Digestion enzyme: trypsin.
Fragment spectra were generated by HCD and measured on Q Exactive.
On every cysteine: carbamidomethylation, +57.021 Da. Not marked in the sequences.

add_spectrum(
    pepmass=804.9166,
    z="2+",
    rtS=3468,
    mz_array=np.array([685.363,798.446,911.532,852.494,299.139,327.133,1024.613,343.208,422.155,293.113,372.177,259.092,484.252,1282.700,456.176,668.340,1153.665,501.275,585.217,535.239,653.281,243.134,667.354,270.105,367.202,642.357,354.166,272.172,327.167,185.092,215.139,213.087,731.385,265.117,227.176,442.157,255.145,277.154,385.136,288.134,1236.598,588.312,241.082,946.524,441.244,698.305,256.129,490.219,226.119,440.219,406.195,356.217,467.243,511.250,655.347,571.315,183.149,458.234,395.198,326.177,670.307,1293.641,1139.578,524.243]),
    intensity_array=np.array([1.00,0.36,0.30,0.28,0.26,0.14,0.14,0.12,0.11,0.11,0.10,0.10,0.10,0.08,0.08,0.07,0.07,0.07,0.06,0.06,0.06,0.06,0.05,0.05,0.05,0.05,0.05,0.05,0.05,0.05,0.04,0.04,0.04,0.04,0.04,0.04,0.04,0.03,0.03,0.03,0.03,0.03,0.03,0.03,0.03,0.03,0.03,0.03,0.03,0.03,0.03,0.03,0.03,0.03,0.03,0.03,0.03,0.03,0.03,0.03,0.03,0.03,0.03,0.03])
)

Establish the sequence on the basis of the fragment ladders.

Since the precursor at m/z 804.9166 has charge 2+, its neutral mass is 1607.819 Da.

y ladder, starting at 19.018 for water plus a proton, read from the C-terminus:
y? 501.275: +482.257 = a gap that this step does not resolve
y? 588.312: +87.037 = S
y? 685.363: +97.051 = P
y? 798.446: +113.083 = L/I
y? 911.532: +113.086 = L/I
y? 1024.613: +113.081 = L/I
y? 1153.665: +129.052 = E
y? 1282.700: +129.035 = E
From: last y ion; to: whole peptide (MH+); difference: 326.13 = maybe Y + Y

For the b series, read from the N-terminus and start from a proton (1.007):
b2 327.133: +326.126 = maybe Y + Y
b3 456.176: +129.043 = E
b4 585.217: +129.041 = E
b5 698.305: +113.088 = L/I

These singly charged ions give only part of the sequence: (326.126 Da)EELLLPS(482.257 Da). L stands for leucine or isoleucine, which have the same mass.

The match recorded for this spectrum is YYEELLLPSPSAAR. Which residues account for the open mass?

Gap 326.126 -> YY (326.127)
Gap 482.257 -> PSAAR (482.260)
Whole peptide: calculated 1607.820 Da, measured 1607.819.

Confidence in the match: very strong
Matched peaks: 185.092: int. PS, 215.139: int. EL-CO, 227.176: int. LL, 241.082: int. EE-H2O, 243.134: int. EL, 256.129: int. PSA, 259.092: int. EE, 265.117: int. YE-CO, 293.113: int. YE, 299.139: a2+, 327.133: b2+, 327.167: int. PSAA, 354.166: int. EEL-H2O, 356.217: int. ELL, 372.177: int. EEL, 422.155: int. YEE, 456.176: b3+, 484.252: y5-NH3+, 501.275: y5+, 511.250: int. PSPSAA, 535.239: int. YEEL, 585.217: b4+, 588.312: y6+, 667.354: y7-H2O+, 668.340: y7-NH3+, 670.307: a5+, 685.363: y7+, 698.305: b5+, 798.446: y8+, 911.532: y9+, 1024.613: y10+, 1153.665: y11+, 1282.700: y12+